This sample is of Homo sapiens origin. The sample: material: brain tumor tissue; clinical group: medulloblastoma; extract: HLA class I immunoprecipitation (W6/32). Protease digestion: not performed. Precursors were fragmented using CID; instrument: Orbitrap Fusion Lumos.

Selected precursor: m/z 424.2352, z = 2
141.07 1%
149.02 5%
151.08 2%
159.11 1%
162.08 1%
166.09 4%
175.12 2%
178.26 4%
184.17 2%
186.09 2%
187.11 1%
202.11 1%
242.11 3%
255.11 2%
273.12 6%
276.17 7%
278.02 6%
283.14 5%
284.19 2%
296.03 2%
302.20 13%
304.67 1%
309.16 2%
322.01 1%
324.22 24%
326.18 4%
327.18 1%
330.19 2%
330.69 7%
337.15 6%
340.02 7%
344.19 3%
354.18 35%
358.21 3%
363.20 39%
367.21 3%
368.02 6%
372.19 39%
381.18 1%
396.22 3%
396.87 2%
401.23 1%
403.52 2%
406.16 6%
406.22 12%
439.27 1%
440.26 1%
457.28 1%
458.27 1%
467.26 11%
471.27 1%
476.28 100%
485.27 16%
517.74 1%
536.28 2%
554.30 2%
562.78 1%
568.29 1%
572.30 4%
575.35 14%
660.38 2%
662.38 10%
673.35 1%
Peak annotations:
- 159.11: internal-SV-CO
- 175.12: y1
- 186.09: b3
- 187.11: internal-SV
- 255.11: b4-H2O
- 273.12: b4
- 276.17: y2
- 344.19: a5
- 354.18: b5-H2O
- 358.21: y7-H2O²⁺
- 363.20: y3
- 367.21: y7²⁺
- 372.19: b5
- 457.28: a6
- 458.27: y4-H2O
- 467.26: b6-H2O
- 476.28: y4
- 485.27: b6
- 554.30: b7-H2O
- 572.30: b7
- 575.35: y5
- 662.38: y6
- 673.35: b8
Matches:
#1 GGASVISTR (firm, 99%)
Modifications: none
Monoisotopic mass: 846.4559 Da
Precursor error: -0.1 ppm
Cleavages seen: 7 of 8
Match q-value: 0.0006
Protein match: SUN domain-containing protein 2 (SUN2, Q9UH99)
Protein positions: 554-562
Measured neutral mass: 846.456 Da
Residues the ladder does not order: none